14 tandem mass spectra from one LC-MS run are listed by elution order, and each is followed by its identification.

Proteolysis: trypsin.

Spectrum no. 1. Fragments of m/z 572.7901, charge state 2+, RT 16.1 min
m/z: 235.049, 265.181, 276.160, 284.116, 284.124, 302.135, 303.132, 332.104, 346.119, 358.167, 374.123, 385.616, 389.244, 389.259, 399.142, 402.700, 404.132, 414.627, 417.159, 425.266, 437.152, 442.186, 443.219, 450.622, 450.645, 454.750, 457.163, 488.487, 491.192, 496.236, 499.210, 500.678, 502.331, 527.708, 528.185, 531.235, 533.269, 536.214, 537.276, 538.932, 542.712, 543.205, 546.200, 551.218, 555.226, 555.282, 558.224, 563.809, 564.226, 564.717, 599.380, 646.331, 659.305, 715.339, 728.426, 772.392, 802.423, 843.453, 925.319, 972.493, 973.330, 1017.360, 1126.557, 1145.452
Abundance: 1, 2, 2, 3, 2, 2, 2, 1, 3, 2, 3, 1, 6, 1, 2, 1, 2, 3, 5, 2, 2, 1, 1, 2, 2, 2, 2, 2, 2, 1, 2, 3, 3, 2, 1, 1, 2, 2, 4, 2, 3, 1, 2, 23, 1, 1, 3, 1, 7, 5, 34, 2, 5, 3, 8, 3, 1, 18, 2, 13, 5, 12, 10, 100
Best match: ATEDEPIITR (confidence 0.99)
PTMs: none | Elemental formula: C48H81N13O19 | Calculated mass: 1143.5772 Da | Precursor mass error: -10.1 ppm
Fragment annotation: b3-18 = 284.12, b3 = 302.14, int TED = 346.12, y3 = 389.24, b4 = 417.16, y4 = 502.33, b5-18 = 528.19, y9(2+) = 537.28, b5 = 546.20, y5 = 599.38, y6 = 728.43, y7 = 843.45, y8 = 972.49

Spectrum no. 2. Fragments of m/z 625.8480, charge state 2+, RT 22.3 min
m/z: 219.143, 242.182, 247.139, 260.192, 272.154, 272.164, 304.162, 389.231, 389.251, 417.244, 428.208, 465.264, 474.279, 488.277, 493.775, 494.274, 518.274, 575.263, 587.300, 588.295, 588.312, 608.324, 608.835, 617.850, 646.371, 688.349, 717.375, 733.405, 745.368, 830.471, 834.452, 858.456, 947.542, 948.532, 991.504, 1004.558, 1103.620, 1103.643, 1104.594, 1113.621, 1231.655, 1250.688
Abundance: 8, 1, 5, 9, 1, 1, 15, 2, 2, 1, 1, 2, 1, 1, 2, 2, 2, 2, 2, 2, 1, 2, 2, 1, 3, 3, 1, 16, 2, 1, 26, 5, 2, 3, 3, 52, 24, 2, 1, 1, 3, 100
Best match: FVGLTSKEELK (confidence 0.99)
PTMs: none | Elemental formula: C57H95N13O18 | Calculated mass: 1249.6918 Da | Precursor mass error: -8.3 ppm
Fragment annotation: b2 = 247.14, y2 = 260.19, b3 = 304.16, y3 = 389.23, a4 = 389.25, b4 = 417.24, y8-18(2+) = 465.26, y8(2+) = 474.28, y9-18(2+) = 493.78, y9-17(2+) = 494.27, y4 = 518.27, y5 = 646.37, y6 = 733.41, y7 = 834.45, y8 = 947.54, b9 = 991.50, y9 = 1004.56, y10 = 1103.62, b10 = 1104.59, parent = 1250.69

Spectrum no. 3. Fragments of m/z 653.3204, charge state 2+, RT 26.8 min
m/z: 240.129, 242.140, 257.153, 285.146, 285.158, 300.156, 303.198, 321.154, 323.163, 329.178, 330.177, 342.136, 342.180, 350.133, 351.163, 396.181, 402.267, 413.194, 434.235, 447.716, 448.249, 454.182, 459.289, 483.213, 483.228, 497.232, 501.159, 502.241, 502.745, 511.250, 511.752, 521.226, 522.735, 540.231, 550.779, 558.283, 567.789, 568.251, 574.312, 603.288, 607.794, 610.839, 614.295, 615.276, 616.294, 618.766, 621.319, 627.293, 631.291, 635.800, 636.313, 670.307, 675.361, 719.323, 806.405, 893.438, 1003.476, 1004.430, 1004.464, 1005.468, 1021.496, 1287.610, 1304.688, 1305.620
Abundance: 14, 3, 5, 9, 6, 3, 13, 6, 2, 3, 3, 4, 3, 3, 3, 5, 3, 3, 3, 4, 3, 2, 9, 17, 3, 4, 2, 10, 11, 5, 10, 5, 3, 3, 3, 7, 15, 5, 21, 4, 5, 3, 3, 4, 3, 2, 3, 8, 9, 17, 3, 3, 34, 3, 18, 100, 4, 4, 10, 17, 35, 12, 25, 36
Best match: GNIQSMTDGVGVK (confidence 0.99)
PTMs: none | Elemental formula: C53H92N16O20S | Calculated mass: 1304.6395 Da | Precursor mass error: -10.1 ppm
Fragment annotation: b3 = 285.16, y3 = 303.20, y7-18(2+) = 329.18, b4-17 = 396.18, y4 = 402.27, y5 = 459.29, b5-17 = 483.21, y10-18(2+) = 502.24, y10-17(2+) = 502.75, y10(2+) = 511.25, y11(2+) = 567.79, y6 = 574.31, a6 = 603.29, y12-17(2+) = 616.29, b6 = 631.29, y7 = 675.36, y8 = 806.41, y9 = 893.44, y10-18 = 1003.48, y10-17 = 1004.46, y10 = 1021.50

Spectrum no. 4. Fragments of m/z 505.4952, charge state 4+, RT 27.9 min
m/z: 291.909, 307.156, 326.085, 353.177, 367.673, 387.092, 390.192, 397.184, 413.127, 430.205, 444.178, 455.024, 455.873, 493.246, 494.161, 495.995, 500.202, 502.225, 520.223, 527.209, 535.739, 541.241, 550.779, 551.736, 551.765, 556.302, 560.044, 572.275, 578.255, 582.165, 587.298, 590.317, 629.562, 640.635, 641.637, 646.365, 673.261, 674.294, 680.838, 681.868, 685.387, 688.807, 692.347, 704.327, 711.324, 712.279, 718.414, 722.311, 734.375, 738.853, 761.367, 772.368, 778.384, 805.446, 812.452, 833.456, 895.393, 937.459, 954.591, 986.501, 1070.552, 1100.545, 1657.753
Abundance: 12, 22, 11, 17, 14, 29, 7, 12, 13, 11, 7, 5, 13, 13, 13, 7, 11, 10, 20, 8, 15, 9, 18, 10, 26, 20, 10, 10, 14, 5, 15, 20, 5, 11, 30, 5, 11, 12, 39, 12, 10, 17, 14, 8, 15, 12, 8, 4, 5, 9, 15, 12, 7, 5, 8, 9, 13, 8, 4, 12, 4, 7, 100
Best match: VYVHC(cam)FLDGRDTPPASGK (confidence 0.90)
PTMs: carbamidomethylation on C5 | Elemental formula: C89H135N25O27S | Calculated mass: 2017.9680 Da | Precursor mass error: -8.1 ppm
Fragment annotation: int PPAS = 353.18, int DGRD = 444.18, y10(2+) = 493.25, y6 = 556.30, y17(3+) = 640.64, y13(2+) = 680.84, y8 = 772.37, y11 = 1100.55, b14 = 1657.75

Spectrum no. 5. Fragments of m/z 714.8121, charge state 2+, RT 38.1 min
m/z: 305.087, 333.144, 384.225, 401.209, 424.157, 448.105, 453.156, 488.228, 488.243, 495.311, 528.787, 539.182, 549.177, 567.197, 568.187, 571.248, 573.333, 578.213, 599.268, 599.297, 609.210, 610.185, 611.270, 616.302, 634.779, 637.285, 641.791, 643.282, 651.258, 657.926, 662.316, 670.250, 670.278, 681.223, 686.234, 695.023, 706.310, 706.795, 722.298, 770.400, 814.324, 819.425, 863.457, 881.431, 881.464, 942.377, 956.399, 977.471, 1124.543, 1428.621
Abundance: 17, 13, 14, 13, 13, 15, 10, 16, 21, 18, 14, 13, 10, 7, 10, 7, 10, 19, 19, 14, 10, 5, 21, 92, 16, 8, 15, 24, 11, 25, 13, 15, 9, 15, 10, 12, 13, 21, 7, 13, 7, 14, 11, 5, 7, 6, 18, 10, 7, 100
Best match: SGC(cam)FDFVQSPER (confidence 0.99)
PTMs: carbamidomethylation on C3 | Elemental formula: C61H89N17O21S | Calculated mass: 1427.6140 Da | Precursor mass error: -3.0 ppm
Fragment annotation: b3 = 305.09, y3 = 401.21, y4 = 488.24, b5-18 = 549.18, b5 = 567.20, y5-17 = 599.27, y5 = 616.30, parent-17(2+) = 706.31, y8 = 977.47, y9 = 1124.54, parent = 1428.62

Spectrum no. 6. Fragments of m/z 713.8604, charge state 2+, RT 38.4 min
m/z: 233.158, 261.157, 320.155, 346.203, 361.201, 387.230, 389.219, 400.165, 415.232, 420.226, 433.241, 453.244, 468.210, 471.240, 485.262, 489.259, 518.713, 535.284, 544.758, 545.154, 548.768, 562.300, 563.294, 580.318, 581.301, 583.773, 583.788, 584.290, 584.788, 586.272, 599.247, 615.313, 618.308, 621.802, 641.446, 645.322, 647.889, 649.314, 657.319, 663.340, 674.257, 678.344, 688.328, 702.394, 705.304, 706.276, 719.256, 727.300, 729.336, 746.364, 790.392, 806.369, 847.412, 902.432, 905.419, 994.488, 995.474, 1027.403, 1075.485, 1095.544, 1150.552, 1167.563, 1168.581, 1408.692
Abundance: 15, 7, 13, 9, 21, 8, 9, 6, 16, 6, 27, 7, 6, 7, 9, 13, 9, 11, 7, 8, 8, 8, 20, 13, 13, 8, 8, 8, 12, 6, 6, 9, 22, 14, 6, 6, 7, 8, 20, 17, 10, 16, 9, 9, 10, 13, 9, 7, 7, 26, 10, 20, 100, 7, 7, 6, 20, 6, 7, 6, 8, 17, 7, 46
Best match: IFATFTQEQVDK (confidence 0.99)
PTMs: none | Elemental formula: C65H99N15O21 | Calculated mass: 1425.7140 Da | Precursor mass error: -5.4 ppm
Fragment annotation: b2 = 261.16, y3 = 361.20, b4-18 = 415.23, b4 = 433.24, y4 = 489.26, b5-18 = 562.30, b5 = 580.32, y10(2+) = 583.79, y10(2+)+i = 584.29, y5 = 618.31, y11(2+) = 657.32, b6-18 = 663.34, y6-17 = 729.34, y6 = 746.36, y7 = 847.41, y8 = 994.49, y9 = 1095.54

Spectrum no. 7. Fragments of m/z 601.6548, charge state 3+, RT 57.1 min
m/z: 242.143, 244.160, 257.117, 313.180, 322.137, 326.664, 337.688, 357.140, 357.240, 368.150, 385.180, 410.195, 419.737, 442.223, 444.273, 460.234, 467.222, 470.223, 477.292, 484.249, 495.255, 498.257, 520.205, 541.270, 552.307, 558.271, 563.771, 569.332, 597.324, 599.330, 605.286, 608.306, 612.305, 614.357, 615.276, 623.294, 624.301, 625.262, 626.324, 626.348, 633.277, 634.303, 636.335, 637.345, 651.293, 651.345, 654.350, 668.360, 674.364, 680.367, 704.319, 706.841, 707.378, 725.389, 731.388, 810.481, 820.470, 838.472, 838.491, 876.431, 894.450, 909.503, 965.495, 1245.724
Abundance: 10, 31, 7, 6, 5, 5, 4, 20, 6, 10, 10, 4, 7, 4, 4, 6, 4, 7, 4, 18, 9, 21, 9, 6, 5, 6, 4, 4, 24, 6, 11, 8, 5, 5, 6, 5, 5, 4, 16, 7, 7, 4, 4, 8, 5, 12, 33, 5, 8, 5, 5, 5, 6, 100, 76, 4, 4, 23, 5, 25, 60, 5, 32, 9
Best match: VGGAQAIGALAYGTESIPK (confidence 0.99)
PTMs: none | Elemental formula: C80H131N21O26 | Calculated mass: 1801.9574 Da | Precursor mass error: -8.2 ppm
Fragment annotation: y2 = 244.16, int YGT = 322.14, y6(2+) = 337.69, y4 = 444.27, b6-17 = 467.22, b6 = 484.25, a7 = 569.33, b7 = 597.32, b8-18 = 636.34, y13-18(2+) = 651.35, b8 = 654.35, y6 = 674.36, b9-18 = 707.38, b9 = 725.39, y7 = 731.39, a10 = 810.48, b10-18 = 820.47, b10 = 838.47, y8-18 = 876.43, y8 = 894.45, b11 = 909.50, y9 = 965.50

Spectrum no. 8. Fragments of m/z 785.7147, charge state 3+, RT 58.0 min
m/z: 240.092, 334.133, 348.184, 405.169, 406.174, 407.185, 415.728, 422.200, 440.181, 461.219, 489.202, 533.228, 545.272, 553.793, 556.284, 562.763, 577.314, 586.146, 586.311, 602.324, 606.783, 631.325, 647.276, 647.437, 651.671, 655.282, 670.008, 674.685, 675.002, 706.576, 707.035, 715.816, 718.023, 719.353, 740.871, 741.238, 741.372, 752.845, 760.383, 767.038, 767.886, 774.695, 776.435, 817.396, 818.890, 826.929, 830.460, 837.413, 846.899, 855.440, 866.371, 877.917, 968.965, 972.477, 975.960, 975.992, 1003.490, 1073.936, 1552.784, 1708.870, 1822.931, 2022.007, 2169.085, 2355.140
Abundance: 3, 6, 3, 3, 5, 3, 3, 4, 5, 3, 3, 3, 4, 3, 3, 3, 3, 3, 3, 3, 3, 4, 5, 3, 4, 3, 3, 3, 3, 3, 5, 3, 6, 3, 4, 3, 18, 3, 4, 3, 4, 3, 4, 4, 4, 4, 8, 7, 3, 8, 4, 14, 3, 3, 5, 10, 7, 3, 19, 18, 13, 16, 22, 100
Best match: GEFAQNGVANDLAHTPGVLSMAR (confidence 0.90)
PTMs: none | Elemental formula: C100H159N31O33S | Calculated mass: 2354.1437 Da | Precursor mass error: -9.1 ppm
Fragment annotation: b4 = 405.17, y8(2+) = 415.73, b5 = 533.23, y5 = 577.31, b6 = 647.28, y14(2+) = 741.37, y15-18(2+) = 767.89, y8 = 830.46, y19(2+) = 975.99, y15 = 1552.78, y17 = 1708.87, y18 = 1822.93, y20 = 2022.01, y21 = 2169.09, parent = 2355.14

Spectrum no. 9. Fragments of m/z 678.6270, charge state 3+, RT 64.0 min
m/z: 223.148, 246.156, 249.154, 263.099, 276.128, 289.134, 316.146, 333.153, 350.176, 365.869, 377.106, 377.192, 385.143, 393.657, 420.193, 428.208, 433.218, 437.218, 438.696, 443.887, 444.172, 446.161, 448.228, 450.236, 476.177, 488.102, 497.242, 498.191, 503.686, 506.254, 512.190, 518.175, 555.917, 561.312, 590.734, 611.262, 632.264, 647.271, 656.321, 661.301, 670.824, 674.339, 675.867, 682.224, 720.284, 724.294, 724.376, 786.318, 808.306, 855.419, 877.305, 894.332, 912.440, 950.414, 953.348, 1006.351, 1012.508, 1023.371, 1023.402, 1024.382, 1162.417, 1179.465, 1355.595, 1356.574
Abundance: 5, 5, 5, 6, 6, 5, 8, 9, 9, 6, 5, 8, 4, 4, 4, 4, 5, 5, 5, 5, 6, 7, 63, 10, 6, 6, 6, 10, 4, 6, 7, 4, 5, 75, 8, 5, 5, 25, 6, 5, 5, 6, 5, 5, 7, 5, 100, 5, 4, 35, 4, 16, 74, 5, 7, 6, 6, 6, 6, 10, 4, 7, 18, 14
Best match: ANFQGEC(cam)SEVGMYLAMAR (confidence 0.99)
PTMs: carbamidomethylation on C7 | Elemental formula: C85H132N24O28S3 | Calculated mass: 2032.8805 Da | Precursor mass error: -10.5 ppm
Fragment annotation: y2 = 246.16, int SEV = 316.15, b3 = 333.15, int EC(cam)S = 377.11, y3 = 377.19, y7(2+) = 428.21, y4 = 448.23, int C(cam)SEV = 476.18, y9(2+) = 506.25, y5 = 561.31, b6 = 647.27, y6 = 724.38, y7 = 855.42, b8-17 = 877.31, b8 = 894.33, y8 = 912.44, b9-17 = 1006.35, b9 = 1023.37, b11 = 1179.47

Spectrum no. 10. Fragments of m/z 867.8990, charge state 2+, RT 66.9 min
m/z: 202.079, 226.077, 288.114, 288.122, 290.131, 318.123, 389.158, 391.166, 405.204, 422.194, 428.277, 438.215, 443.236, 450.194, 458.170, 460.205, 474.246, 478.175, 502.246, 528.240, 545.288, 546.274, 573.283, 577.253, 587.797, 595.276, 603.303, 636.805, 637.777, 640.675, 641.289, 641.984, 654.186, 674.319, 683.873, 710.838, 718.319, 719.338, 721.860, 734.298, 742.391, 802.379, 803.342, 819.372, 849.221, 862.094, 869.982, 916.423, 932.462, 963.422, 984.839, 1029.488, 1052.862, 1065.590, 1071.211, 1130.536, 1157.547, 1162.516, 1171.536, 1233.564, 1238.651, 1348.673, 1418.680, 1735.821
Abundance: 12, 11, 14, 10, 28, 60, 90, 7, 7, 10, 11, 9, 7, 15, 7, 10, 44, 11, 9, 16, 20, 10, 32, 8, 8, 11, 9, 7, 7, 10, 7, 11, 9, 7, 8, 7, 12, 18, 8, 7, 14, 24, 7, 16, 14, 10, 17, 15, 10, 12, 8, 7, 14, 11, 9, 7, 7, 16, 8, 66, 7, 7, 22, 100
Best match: MWAIADDVTDEEAIR (confidence 0.90)
PTMs: none | Elemental formula: C74H115N19O27S | Calculated mass: 1733.7931 Da | Precursor mass error: -5.5 ppm
Fragment annotation: a2 = 290.13, b2 = 318.12, b3 = 389.16, b4 = 502.25, a5 = 545.29, b5 = 573.28, y14(2+) = 802.38, b7 = 803.34, y8 = 932.46, y9-18 = 1029.49, y10 = 1162.52, y11 = 1233.56

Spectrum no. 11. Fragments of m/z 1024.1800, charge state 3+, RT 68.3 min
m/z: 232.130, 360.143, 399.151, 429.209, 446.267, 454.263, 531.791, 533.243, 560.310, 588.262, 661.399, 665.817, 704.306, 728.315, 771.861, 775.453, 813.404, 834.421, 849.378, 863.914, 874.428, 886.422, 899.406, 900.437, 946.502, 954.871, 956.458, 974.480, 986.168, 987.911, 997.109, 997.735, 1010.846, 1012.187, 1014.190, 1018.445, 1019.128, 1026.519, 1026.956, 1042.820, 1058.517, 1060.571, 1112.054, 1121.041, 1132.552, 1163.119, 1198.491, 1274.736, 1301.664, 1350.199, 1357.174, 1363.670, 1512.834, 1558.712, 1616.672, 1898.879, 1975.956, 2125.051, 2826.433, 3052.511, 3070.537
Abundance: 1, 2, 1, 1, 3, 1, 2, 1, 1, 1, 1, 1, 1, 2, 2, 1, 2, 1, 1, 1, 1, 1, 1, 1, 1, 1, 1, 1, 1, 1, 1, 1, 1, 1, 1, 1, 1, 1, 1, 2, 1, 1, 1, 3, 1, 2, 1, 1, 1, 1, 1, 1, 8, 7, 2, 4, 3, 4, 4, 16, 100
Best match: DLGSTNGTYVEGHQVPAATLLDGNTITIGR (confidence 0.90)
PTMs: none | Elemental formula: C131H212N38O47 | Calculated mass: 3069.5367 Da | Precursor mass error: -6.0 ppm
Fragment annotation: y4 = 446.27, b6 = 588.26, b8-18 = 728.32, b17(2+) = 863.91, b18(2+) = 899.41, y9 = 946.50, y22(2+) = 1163.12, b27(2+) = 1363.67, y15 = 1512.83, b15 = 1558.71, b19 = 1898.88, b21 = 2125.05, parent = 3070.54

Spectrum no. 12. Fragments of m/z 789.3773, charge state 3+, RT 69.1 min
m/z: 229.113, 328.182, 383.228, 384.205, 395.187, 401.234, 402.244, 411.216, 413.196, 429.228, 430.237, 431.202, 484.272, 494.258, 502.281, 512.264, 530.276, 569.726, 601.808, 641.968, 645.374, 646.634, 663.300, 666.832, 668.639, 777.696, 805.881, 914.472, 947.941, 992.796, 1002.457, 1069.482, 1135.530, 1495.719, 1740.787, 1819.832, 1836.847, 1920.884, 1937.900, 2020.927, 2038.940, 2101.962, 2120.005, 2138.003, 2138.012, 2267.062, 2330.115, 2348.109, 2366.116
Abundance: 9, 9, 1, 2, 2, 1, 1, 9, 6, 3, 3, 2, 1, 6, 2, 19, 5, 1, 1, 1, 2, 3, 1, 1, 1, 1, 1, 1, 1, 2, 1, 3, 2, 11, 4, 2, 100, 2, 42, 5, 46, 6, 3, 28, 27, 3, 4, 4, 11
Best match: VEVTTPEDYMGDVIGDINSRR (confidence 0.90)
PTMs: none | Elemental formula: C99H160N28O37S | Calculated mass: 2365.1220 Da | Precursor mass error: -5.0 ppm
Fragment annotation: b2 = 229.11, b3 = 328.18, a4 = 401.23, b4-18 = 411.22, b4 = 429.23, a5 = 502.28, b5-18 = 512.26, b5 = 530.28, y5 = 645.37, y12(2+) = 666.83, y14(2+) = 805.88, y13 = 1495.72, y16-17 = 1819.83, y16 = 1836.85, y17-17 = 1920.88, y17 = 1937.90, y18-18 = 2020.93, y18 = 2038.94, y19-18 = 2120.01, y19 = 2138.01, y20 = 2267.06, parent = 2366.12

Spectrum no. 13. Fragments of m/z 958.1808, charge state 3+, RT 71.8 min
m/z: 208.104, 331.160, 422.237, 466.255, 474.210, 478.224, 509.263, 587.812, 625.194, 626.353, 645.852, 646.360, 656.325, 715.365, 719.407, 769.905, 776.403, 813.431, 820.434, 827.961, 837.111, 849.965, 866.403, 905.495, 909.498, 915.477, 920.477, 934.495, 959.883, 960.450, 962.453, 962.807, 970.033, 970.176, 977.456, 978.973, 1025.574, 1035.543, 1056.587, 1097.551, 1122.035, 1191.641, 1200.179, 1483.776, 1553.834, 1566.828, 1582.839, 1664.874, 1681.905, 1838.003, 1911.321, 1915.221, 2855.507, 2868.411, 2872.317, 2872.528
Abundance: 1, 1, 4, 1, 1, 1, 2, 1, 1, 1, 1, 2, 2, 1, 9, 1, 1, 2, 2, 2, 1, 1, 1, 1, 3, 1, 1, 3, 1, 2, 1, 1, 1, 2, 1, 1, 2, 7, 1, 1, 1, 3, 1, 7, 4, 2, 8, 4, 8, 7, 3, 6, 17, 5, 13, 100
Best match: IESGSLQDLIANKNVVGVTTNPSIFQK (confidence 0.90)
PTMs: none | Elemental formula: C126H210N34O42 | Calculated mass: 2871.5342 Da | Precursor mass error: -4.7 ppm
Fragment annotation: y3 = 422.24, y9-18(2+) = 509.26, y11-17(2+) = 587.81, y12(2+) = 645.85, b7 = 715.37, y6 = 719.41, y8 = 934.50, b19(2+) = 970.03, y9 = 1035.54, y11 = 1191.64, y22(2+) = 1200.18, b14 = 1483.78, b15 = 1582.84, b16-17 = 1664.87, b16 = 1681.91, b18 = 1838.00, parent = 2872.53

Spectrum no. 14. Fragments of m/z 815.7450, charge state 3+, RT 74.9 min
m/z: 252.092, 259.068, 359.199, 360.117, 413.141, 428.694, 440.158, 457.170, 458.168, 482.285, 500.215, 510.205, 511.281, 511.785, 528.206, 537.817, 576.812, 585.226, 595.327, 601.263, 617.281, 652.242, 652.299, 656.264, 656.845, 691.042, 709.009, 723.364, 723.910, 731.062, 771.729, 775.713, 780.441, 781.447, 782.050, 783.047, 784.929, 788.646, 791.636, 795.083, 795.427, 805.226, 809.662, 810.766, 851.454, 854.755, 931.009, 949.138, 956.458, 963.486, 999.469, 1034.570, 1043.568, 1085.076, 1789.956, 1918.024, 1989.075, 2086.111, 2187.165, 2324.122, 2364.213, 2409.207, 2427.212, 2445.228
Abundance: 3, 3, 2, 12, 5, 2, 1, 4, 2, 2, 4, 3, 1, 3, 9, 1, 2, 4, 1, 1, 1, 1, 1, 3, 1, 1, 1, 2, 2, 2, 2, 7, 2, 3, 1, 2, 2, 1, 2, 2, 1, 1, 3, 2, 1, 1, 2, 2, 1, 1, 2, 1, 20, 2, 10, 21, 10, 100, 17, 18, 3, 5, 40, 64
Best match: (pyro)-QM(ox)TPAGATEIMEIIGKEETLKR (confidence 0.90)
PTMs: cyclisation to pyroglutamate on the N-terminus and oxidation on M2 | Elemental formula: C104H177N27O36S2 | Calculated mass: 2444.2291 Da | Precursor mass error: -6.5 ppm
Fragment annotation: b3 = 360.12, b4 = 457.17, a5 = 500.22, b5-18 = 510.21, b5 = 528.21, b6 = 585.23, b7 = 656.26, y12(2+) = 723.91, y13(2+) = 780.44, y16(2+) = 931.01, b18-17(2+) = 956.46, y19-18(2+) = 1034.57, y19(2+) = 1043.57, y20-18(2+) = 1085.08, y15 = 1789.96, y17 = 1918.02, y18 = 1989.08, y19 = 2086.11, y20 = 2187.17, parent = 2445.23